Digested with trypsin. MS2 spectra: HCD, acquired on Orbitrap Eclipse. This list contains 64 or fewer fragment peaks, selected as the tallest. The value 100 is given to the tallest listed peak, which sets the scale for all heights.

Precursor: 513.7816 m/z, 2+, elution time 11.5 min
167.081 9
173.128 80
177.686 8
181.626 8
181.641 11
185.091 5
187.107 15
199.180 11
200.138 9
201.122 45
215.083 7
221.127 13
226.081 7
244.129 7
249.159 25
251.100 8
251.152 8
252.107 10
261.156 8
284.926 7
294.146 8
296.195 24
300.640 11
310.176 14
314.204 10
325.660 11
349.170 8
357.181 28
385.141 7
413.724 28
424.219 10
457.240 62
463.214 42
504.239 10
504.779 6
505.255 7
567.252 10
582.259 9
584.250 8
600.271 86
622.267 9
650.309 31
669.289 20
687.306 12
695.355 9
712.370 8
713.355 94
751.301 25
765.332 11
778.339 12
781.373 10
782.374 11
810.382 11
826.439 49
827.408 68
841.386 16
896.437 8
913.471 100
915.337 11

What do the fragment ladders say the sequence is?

Neutral precursor mass: 1025.549 Da, from m/z 513.7816 at charge 2+.

y ions in order from the C-terminus, measured from water plus a proton (19.018):
y? 349.170: +330.152 = a gap, not read here
y? 463.214: +114.044 = N
y? 600.271: +137.057 = H
y? 713.355: +113.084 = L/I
y? 826.439: +113.084 = L/I
y? 913.471: +87.032 = S
Final y -> MH+: 113.08 = L/I

The b ions, taken from the N-terminus, build up from a proton (1.007):
b2 201.122: +200.115 = possibly L/I + S, or T + V (order not shown)
b3 314.204: +113.082 = L/I

The steps fix LSLLHN{330.152}, where a mass stands for residues that they leave open. Each L may be isoleucine.

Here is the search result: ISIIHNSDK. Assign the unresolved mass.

SDK weighs 330.154, for the gap of 330.152.
Peptide mass: 1025.551 Da (calculated).

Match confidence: near certain
Peak annotations:
- 349.170: y3
- 463.214: y4
- 600.271: y5
- 300.640: y5 2+
- 713.355: y6
- 357.181: y6 2+
- 826.439: y7
- 413.724: y7 2+
- 913.471: y8
- 457.240: y8 2+
- 201.122: b2
- 314.204: b3
- 244.129: y2-H2O
- 582.259: y5-H2O
- 896.437: y8-NH3
- 296.195: b3-H2O
- 173.128: a2
- 504.779: precursor-H2O 2+
- 252.107: int HN